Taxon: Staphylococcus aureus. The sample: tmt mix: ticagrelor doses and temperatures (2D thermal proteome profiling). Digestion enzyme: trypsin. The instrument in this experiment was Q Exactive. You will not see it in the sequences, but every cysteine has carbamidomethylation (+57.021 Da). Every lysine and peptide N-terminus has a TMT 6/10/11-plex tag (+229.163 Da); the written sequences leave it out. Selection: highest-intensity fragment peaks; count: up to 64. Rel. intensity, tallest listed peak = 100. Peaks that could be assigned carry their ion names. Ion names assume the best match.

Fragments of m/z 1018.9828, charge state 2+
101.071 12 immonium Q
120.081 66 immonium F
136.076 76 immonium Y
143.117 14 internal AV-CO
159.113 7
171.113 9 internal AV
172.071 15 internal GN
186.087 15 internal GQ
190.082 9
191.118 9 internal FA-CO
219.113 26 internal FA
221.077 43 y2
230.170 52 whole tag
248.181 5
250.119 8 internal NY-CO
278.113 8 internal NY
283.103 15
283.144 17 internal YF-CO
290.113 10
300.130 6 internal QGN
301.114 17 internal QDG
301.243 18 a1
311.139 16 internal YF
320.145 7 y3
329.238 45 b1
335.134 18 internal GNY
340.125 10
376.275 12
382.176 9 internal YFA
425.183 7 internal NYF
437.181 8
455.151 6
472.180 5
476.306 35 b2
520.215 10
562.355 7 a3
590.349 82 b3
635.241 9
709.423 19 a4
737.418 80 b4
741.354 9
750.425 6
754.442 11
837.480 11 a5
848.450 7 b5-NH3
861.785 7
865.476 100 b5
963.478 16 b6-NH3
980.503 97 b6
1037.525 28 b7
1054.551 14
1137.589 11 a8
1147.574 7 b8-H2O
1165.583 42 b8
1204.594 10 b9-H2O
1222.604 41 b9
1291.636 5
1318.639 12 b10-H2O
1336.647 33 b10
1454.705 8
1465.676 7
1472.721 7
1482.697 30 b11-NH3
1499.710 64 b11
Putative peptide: VFNFQDGQGNYFAVSD - almost certain, 99%
Formula: C90[13C]4H130N21[15N]O29 | Monoisotopic mass: 2035.9479 Da | Precursor error: +1.6 ppm | Share of listed intensity explained: 87% | Bond coverage: 13 of 15 | Stretches of unproven order: F12-A13, S15-D16